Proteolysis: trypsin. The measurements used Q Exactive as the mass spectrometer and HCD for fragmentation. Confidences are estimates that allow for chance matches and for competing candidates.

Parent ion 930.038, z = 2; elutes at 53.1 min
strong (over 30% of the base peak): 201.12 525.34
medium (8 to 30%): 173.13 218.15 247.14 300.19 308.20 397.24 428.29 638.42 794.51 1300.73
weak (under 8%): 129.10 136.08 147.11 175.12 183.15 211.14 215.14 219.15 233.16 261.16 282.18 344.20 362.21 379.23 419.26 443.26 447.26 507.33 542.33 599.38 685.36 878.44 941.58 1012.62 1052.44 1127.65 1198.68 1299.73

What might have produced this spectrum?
{"TVVFLTADAFGVLPPIAK": "99%"}

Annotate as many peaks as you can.
y1-H2O 129.10, y1 147.11, a2 173.13, internal LP-CO 183.15, b2 201.12, internal LP 211.14, internal LT 215.14, y2 218.15, internal VF-CO 219.15, internal FL-CO 233.16, internal VF 247.14, internal FL 261.16, b3-H2O 282.18, b3 300.19, internal LPP 308.20, internal FLT-H2O 344.20, internal FLT 362.21, internal PPIA 379.23, a4 419.26, y4 428.29, b4 447.26, y5 525.34, b5-H2O 542.33, y6 638.42, y8 794.51, y9 941.58, y10 1012.62, y11 1127.65, y12 1198.68, y13 1299.73, y13 13C 1300.73

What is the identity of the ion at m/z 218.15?
That's y2 at m/z 218.15, in other words the last 2 residues (AK), charge 1+.

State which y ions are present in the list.
y1, y2, y4, y5, y6, y8, y9, y10, y11, y12 and y13.